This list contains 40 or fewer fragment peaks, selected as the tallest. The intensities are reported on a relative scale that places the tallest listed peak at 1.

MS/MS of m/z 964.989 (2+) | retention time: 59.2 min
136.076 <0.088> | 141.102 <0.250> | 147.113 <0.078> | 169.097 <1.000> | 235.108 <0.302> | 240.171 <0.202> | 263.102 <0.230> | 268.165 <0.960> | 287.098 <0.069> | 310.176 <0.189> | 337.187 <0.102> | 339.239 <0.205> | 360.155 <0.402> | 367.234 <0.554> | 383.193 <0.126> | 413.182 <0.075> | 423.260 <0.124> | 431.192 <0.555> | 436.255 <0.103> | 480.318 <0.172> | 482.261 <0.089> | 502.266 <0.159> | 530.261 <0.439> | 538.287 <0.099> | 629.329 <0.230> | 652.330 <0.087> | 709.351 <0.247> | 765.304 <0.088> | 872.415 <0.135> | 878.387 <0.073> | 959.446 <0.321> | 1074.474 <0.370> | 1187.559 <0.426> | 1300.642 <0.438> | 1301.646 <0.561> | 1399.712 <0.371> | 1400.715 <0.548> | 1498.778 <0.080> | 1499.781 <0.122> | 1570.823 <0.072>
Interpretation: DFPAVVIIDSYGNDLYK (confidence 0.99)
Chemical formula: C90H133N19O28
Backbone bonds with an ion: 15 of 16
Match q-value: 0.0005
Taxon: Acetivibrio thermocellus
Precursor neutral mass: 1927.963 Da
Order taken from the database: D1-F2
Fragment matches:
136.076 <0.088> [Y immonium] | 141.102 <0.250> [internal PA-CO] | 147.113 <0.078> [y(1)] | 169.097 <1.000> [internal PA] | 235.108 <0.302> [a(2)] | 240.171 <0.202> [none] | 263.102 <0.230> [b(2)] | 268.165 <0.960> [internal PAV] | 287.098 <0.069> [internal GND] | 310.176 <0.189> [y(2)] | 337.187 <0.102> [none] | 339.239 <0.205> [none] | 360.155 <0.402> [b(3)] | 367.234 <0.554> [internal PAVV] | 383.193 <0.126> [none] | 413.182 <0.075> [b(4)-H2O] | 423.260 <0.124> [y(3)] | 431.192 <0.555> [b(4)] | 436.255 <0.103> [none] | 480.318 <0.172> [internal PAVVI] | 482.261 <0.089> [none] | 502.266 <0.159> [a(5)] | 530.261 <0.439> [b(5)] | 538.287 <0.099> [y(4)] | 629.329 <0.230> [b(6)] | 652.330 <0.087> [y(5)] | 709.351 <0.247> [y(6)] | 765.304 <0.088> [none] | 872.415 <0.135> [y(7)] | 878.387 <0.073> [none] | 959.446 <0.321> [y(8)] | 1074.474 <0.370> [y(9)] | 1187.559 <0.426> [y(10)] | 1300.642 <0.438> [y(11)] | 1301.646 <0.561> [y(11) M+1] | 1399.712 <0.371> [y(12)] | 1400.715 <0.548> [y(12) M+1] | 1498.778 <0.080> [y(13)] | 1499.781 <0.122> [y(13) M+1] | 1570.823 <0.072> [none]

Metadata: The sample: organism: SEM1b microbial consortium (Ruminiclostridium thermocellum, Coprothermobacter proteolyticus, Methanothermobacter thermautotrophicus and others); material: cells from culture; medium: spruce cellulose medium; time: 13 h. Proteolytic enzyme: trypsin. Acquisition details: instrument Q Exactive, fragmentation HCD.